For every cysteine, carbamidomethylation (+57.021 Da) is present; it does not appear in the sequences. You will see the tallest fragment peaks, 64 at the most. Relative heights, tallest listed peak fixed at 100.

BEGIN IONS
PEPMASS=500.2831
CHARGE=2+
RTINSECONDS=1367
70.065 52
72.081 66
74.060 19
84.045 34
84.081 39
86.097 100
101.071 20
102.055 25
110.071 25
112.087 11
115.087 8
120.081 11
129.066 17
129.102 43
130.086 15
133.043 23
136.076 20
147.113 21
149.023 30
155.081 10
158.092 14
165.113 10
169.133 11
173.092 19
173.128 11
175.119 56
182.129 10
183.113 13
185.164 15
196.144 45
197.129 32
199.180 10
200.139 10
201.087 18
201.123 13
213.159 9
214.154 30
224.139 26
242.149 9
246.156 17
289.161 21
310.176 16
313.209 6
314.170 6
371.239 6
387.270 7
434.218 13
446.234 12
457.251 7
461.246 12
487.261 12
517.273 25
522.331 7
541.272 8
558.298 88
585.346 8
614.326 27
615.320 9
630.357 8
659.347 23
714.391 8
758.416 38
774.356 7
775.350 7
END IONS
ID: QLVTPGTQR
Est. probability: 0.99
Alternatives: n/a
Modified residues: none | Calculated mass: 998.5509 Da | Precursor mass error: +0.8 ppm | Explained intensity: 50% | Bond coverage: 5 of 8 | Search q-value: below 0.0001 | Protein: Eukaryotic translation initiation factor 3 subunit E (A0A3Q0KTK9) | Species: Schistosoma mansoni | Residues whose order the peaks leave open: Q1-L2, G6-Q8
Peaks accounted for: 175.119 (y1) | 461.246 (y4) | 558.298 (y5) | 659.347 (y6) | 758.416 (y7) | 242.149 (b2) | 158.092 (y1-17) | 541.272 (y5-17) | 224.139 (b2-18) | 101.071 (a1) | 214.154 (a2) | 155.081 (int. PG) | 173.128 (int. VT-28) | 183.113 (int. VT-18) | 185.164 (int. LV-28) | 201.123 (int. VT) | 213.159 (int. LV) | 70.065 (immonium P) | 72.081 (immonium V) | 74.060 (immonium T) | 84.045 (immonium Q-17) | 86.097 (immonium L/I) | 112.087 (immonium R-17)

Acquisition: The sample was prepared from Schistosoma mansoni. Sample conditions: material: male head; time: adult, 45 days after mouse infection; sex: male. Digest: trypsin.